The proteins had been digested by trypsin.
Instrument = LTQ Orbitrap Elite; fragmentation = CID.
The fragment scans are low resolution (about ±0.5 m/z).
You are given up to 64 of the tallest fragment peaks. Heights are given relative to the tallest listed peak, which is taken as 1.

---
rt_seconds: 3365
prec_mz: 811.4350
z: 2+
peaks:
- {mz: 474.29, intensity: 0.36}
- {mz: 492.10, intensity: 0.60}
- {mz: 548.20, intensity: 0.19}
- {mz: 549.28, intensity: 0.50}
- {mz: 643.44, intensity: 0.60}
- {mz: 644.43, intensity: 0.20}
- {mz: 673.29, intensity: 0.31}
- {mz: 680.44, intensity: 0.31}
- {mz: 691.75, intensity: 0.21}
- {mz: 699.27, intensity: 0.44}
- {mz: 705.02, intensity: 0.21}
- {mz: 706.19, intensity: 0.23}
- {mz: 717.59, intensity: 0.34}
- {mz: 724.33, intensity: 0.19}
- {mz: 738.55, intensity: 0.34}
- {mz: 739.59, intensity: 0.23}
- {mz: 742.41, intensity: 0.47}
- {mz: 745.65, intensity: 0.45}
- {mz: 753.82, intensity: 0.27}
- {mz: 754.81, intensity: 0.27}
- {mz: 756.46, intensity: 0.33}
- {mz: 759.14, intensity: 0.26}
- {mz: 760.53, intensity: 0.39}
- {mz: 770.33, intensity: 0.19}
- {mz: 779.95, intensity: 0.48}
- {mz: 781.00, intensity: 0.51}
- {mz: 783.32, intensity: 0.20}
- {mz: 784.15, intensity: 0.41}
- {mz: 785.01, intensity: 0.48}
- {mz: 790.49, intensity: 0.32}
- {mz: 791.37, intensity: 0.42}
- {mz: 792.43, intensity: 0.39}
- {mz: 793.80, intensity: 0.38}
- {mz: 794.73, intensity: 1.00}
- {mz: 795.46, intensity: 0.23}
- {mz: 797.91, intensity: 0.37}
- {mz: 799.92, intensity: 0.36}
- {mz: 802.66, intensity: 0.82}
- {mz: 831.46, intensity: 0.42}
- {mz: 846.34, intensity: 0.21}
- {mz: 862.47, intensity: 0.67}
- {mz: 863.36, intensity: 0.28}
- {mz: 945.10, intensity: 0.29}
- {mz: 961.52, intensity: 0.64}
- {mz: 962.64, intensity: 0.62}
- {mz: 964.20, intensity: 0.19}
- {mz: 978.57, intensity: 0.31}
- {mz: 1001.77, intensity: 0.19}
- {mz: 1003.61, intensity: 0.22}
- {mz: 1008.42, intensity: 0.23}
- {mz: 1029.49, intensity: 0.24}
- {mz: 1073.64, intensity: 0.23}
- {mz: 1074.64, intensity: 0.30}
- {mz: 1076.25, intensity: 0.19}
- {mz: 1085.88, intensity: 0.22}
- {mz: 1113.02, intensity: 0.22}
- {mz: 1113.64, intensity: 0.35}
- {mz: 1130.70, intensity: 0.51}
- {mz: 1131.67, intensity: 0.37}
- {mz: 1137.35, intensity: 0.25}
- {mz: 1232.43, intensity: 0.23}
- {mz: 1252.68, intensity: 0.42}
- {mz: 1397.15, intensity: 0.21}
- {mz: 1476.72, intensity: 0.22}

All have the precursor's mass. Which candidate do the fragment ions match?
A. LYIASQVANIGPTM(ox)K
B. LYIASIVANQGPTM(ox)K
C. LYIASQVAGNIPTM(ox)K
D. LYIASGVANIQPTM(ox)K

B, that is, LYIASIVANQGPTM(ox)K. Matches among the b and y ions: 10 for A, 15 for B, 8 for C and 7 for D.

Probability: 99%
Peak annotations:
  802.66 p-H2O++
  862.47 y8+
  961.52 y9+
  643.44 b6-H2O+
  1130.70 b11+
  549.28 y5+
  791.37 y7+
  831.46 b8+
  760.53 b7+
  1131.67 b11+ isotope
  673.29 y13++
  1074.64 y10+
  863.36 y8+ isotope
  1073.64 b10+
  644.43 b6-H2O+ isotope
  548.20 b5+